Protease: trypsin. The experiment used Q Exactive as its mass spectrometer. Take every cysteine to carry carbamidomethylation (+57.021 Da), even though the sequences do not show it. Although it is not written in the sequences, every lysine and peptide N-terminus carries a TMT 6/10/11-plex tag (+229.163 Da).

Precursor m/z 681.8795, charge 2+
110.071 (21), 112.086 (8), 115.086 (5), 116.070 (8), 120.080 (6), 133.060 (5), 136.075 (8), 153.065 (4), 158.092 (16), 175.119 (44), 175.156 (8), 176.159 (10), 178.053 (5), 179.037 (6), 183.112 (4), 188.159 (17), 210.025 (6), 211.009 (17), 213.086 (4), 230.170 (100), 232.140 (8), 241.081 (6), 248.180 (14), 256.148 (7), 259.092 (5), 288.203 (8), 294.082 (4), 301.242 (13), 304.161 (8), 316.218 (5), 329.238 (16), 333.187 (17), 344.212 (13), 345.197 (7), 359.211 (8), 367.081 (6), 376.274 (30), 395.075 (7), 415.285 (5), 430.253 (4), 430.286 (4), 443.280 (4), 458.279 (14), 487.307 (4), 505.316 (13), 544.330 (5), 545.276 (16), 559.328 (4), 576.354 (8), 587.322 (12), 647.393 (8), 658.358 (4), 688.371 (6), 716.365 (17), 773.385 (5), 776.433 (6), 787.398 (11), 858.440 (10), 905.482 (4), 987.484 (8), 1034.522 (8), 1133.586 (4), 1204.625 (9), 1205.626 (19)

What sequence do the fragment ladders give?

The neutral mass is 1361.744 Da for the 2+ precursor at m/z 681.8795.

y ladder, starting at 19.018 for water plus a proton, read from the C-terminus:
y1 376.274: +357.256 = K(+229.16)
y2 505.316: +129.042 = maybe E
y3 576.354: +71.038 = A
y4 647.393: +71.039 = A
y5 776.433: +129.040 = E
y6 905.482: +129.049 = E
y7 1034.522: +129.040 = E
Final y -> MH+: 328.23 = V with the terminal +229.16

b series | from N-terminus | start H+ (1.007):
b1 329.238: +328.231 = V with the terminal +229.16
b2 458.279: +129.041 = E
b3 587.322: +129.043 = E
b4 716.365: +129.043 = E
b5 787.398: +71.033 = A
b6 858.440: +71.042 = A
b7 987.484: +129.044 = maybe E
End of the b ladder to MH+ - H2O: 357.26 = K(+229.16)

Putting the steps together: VEEEAA{129.044}K. This is not a full sequence.

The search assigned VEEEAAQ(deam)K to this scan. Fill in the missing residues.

129.044 = Q(deam) (calculated 129.043)
Total: 1361.744 Da calculated, 1361.744 Da from the precursor.

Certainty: very strong, 99%
Peak labels: whole tag at 230.170, a1 at 301.242, b1 at 329.238, y1 at 376.274, a2 at 430.286, b2 at 458.279, y2-H2O at 487.307, y2 at 505.316, a3 at 559.328, y3 at 576.354, b3 at 587.322, y4 at 647.393, a4 at 688.371, b4 at 716.365, y5 at 776.433, b5 at 787.398, b6 at 858.440, y6 at 905.482, b7 at 987.484, y7 at 1034.522